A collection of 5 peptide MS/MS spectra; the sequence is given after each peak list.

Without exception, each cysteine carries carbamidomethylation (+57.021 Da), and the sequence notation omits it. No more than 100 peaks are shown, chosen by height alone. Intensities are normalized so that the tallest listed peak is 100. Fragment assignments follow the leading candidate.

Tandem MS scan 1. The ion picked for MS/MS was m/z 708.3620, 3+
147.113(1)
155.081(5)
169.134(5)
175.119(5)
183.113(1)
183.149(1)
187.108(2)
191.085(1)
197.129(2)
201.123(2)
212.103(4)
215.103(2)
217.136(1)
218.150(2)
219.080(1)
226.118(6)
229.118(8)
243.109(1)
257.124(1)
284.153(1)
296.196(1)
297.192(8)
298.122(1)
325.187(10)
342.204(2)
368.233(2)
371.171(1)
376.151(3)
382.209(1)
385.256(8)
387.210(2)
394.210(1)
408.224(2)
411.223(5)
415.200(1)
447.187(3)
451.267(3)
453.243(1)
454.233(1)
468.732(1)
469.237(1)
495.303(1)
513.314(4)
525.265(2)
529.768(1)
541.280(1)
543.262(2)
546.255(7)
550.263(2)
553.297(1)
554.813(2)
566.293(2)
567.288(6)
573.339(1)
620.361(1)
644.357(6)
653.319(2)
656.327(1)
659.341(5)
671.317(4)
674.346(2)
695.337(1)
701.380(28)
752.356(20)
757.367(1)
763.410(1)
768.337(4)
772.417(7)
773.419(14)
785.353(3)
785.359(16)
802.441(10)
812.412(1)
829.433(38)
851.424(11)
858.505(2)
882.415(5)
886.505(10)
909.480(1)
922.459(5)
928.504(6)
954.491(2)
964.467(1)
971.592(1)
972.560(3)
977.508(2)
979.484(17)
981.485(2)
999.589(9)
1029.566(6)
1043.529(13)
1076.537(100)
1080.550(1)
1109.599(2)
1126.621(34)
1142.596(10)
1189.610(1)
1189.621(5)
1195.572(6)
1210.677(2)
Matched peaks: 829.433 is y8 | 701.380 is y6 | 785.359 is b7 | 1043.529 is y10 | 1142.596 is y11 | 325.187 is int PVQ | 385.256 is y3 | 772.417 is y7 | 567.288 is int PVQQN | 1195.572 is b11 | 644.357 is y5 | 928.504 is y9 | 411.223 is int PVVD | 882.415 is b8 | 175.119 is y1 | 768.337 is b7-NH3 | 513.314 is y4 | 671.317 is b6 | 543.262 is b5 | 368.233 is y3-NH3 | 981.485 is b9 | 453.243 is int PVQQ | 219.080 is b2 | 415.200 is b4 | 298.122 is b3-H2O | 1080.550 is b10 | 757.367 is a7 | 964.467 is b9-NH3 | 812.412 is y8-NH3 | 495.303 is y4-H2O | 191.085 is a2 | 296.196 is int PVV
Peptide candidates: {"MSPVQQNPVVDVGAGMQPLR": "99%"}
Mass error: -1.0 ppm | Bonds covered: 16 of 19

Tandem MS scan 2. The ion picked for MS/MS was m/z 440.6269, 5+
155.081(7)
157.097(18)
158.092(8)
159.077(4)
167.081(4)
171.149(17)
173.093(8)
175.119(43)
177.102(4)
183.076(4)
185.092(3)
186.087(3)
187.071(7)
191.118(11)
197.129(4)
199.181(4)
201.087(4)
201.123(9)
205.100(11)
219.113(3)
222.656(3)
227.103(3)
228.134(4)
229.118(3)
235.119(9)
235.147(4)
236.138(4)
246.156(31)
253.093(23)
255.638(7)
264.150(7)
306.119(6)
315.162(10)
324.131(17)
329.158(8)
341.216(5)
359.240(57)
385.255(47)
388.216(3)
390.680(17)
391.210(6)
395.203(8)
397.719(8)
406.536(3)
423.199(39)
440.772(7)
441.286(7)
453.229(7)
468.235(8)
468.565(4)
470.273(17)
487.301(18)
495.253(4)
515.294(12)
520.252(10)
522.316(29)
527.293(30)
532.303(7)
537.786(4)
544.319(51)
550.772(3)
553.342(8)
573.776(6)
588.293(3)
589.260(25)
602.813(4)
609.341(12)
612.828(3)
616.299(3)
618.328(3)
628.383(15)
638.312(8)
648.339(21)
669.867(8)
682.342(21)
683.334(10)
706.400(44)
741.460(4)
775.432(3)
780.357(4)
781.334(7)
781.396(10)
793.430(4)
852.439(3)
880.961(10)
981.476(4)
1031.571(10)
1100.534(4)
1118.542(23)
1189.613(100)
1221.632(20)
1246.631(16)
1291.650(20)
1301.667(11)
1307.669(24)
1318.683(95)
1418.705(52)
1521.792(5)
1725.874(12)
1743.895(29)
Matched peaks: 385.255 is y3 | 706.400 is y6 | 175.119 is y1 | 522.316 is y4 | 589.260 is b5-H2O | 609.341 is y5 | 158.092 is y1-NH3 | 173.093 is a2 | 573.776 is b11-H2O 2+ | 1521.792 is y14 | 201.087 is b2 | 793.430 is y7 | 183.076 is b2-H2O | 236.138 is y6 3+ | 618.328 is y11 2+ | 388.216 is y7-H2O 2+
Peptide candidates: {"EAYKDASAKAEELSPSHPIR": "90%"}
Mass error: +0.6 ppm | Bonds covered: 9 of 19

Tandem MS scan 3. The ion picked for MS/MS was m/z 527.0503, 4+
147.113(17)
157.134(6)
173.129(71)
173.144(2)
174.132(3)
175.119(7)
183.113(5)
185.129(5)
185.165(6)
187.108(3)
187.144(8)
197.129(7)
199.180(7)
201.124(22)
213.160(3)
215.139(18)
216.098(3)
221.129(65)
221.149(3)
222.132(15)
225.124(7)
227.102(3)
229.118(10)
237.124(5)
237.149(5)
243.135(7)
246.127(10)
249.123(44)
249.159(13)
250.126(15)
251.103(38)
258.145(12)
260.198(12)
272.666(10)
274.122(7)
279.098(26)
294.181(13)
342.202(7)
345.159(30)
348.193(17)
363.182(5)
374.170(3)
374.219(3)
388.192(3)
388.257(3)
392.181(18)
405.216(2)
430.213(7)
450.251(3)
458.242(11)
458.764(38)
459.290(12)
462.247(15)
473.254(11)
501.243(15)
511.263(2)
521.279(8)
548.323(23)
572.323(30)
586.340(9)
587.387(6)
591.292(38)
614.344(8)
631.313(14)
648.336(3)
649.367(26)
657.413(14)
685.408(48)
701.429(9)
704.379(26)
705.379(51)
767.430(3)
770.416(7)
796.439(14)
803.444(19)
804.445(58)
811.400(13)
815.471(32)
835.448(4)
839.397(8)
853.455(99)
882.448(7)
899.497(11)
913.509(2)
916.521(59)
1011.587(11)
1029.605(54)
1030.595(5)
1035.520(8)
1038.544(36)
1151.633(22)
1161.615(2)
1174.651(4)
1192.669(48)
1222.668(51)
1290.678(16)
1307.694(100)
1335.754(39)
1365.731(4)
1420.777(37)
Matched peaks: 1307.694 is y11 | 916.521 is y8 | 1029.605 is y9 | 685.408 is b6 | 1192.669 is y10 | 458.764 is y8 2+ | 1420.777 is y12 | 815.471 is y7 | 345.159 is int CLA | 572.323 is b5 | 392.181 is int LDY | 147.113 is y1 | 1290.678 is y11-NH3 | 657.413 is a6 | 459.290 is y4 | 260.198 is y2 | 458.242 is int CLAL | 1011.587 is y9-H2O | 473.254 is int KCLA | 899.497 is y8-NH3 | 701.429 is y6 | 342.202 is int LLD | 587.387 is y5 | 1174.651 is y10-H2O | 767.430 is y13 2+ | 388.257 is y3 | 450.251 is y8-NH3 2+ | 913.509 is b8
Peptide candidates: {"VKCLALLDYLTNNKAQLK": "99%"}
Mass error: +0.3 ppm | Bonds covered: 13 of 17

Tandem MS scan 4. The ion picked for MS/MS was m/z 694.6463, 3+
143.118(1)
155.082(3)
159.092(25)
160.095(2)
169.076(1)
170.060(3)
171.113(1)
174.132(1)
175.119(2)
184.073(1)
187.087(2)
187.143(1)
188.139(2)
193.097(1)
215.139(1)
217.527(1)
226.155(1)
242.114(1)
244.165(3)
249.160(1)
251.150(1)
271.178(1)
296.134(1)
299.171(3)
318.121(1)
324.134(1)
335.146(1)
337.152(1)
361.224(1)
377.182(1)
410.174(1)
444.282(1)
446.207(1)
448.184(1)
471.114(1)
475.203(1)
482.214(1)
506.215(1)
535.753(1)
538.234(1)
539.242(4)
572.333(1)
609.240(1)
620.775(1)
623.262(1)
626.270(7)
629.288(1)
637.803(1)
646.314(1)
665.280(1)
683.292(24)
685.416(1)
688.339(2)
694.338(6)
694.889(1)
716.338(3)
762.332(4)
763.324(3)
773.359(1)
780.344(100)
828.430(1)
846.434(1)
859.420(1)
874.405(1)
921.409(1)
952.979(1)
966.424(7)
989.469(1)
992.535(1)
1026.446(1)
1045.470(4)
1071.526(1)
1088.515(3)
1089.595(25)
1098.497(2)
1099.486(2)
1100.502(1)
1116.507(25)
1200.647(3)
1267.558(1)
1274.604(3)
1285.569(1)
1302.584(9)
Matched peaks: 780.344 is y7 | 159.092 is W immonium | 1116.507 is b12 | 683.292 is y6 | 1302.584 is b13 | 626.270 is y5 | 966.424 is y8 | 1045.470 is b11 | 539.242 is y4 | 762.332 is y7-H2O | 155.082 is int PG | 716.338 is b7 | 763.324 is y7-NH3 | 1088.515 is a12 | 160.095 is W immonium isotope | 175.119 is y1 | 1099.486 is b12-NH3 | 1098.497 is b12-H2O | 688.339 is a7 | 242.114 is int PGS | 874.405 is b9 | 482.214 is y3 | 318.121 is y2-NH3 | 475.203 is y8-NH3 2+ | 1285.569 is b13-NH3 | 215.139 is int TL | 665.280 is y6-H2O | 251.150 is int LH | 773.359 is b8 | 609.240 is y5-NH3 | 335.146 is y2 | 187.143 is int TL-CO | 446.207 is int PGSGF | 184.073 is b3-H2O | 448.184 is b5-H2O | 296.134 is int HGT
Peptide candidates: {"GSGYTLHGTNGAWPGSGFCR": "90%"}
Mass error: -0.1 ppm | Bonds covered: 12 of 19

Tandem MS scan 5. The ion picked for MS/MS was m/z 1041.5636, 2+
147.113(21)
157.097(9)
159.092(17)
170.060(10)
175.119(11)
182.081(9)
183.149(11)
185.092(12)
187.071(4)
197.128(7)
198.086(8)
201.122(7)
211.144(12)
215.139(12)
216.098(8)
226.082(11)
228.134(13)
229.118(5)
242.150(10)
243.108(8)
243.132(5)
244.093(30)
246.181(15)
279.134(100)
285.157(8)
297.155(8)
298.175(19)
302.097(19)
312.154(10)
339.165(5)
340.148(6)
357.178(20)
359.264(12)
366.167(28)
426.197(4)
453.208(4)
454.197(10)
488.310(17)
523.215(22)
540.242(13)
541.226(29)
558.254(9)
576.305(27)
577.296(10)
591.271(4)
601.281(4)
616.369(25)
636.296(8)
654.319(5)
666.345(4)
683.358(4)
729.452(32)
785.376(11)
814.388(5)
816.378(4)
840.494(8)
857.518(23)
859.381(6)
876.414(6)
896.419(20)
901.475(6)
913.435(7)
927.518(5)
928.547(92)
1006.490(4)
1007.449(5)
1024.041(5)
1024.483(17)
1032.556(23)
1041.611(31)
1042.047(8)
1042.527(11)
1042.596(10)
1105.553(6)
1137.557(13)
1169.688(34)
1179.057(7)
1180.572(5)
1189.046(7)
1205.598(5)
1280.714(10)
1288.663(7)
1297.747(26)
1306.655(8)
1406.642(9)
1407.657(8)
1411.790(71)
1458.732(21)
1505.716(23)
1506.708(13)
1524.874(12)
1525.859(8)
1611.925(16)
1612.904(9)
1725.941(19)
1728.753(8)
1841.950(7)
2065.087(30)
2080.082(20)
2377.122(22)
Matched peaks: 928.547 is y8 | 1411.790 is y12 | 1169.688 is y10 | 729.452 is y6 | 244.093 is b2 | 541.226 is b5-NH3 | 1297.747 is y11 | 616.369 is y5 | 1032.556 is p-H2O 2+ | 857.518 is y7 | 147.113 is y1 | 357.178 is b3 | 896.419 is b8-NH3 | 1725.941 is y15 | 488.310 is y4 | 1024.483 is b9-NH3 | 1611.925 is y14 | 246.181 is y2 | 540.242 is b5-H2O | 1137.557 is b10-NH3 | 228.134 is int IN | 215.139 is int EL-CO | 359.264 is y3 | 1524.874 is y13 | 785.376 is b7 | 226.082 is b2-H2O | 242.150 is int QI | 1280.714 is y11-NH3 | 454.197 is b4-NH3 | 558.254 is b5 | 243.108 is int NQ | 216.098 is a2 | 840.494 is y7-NH3 | 201.122 is int SL | 913.435 is b8 | 340.148 is b3-NH3 | 243.132 is int EL | 339.165 is b3-H2O | 654.319 is b6-NH3 | 229.118 is int DI | 453.208 is b4-H2O
Peptide candidates: {"QDINSLNQQIAQLQELVK": "99%"}
Mass error: +0.5 ppm | Bonds covered: 15 of 17

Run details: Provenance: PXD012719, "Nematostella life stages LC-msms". The sample was obtained from Nematostella vectensis. Cleavage enzyme: trypsin. The data come from Q Exactive. Where isotope peaks gave a fragment's charge, it was converted to its singly charged m/z.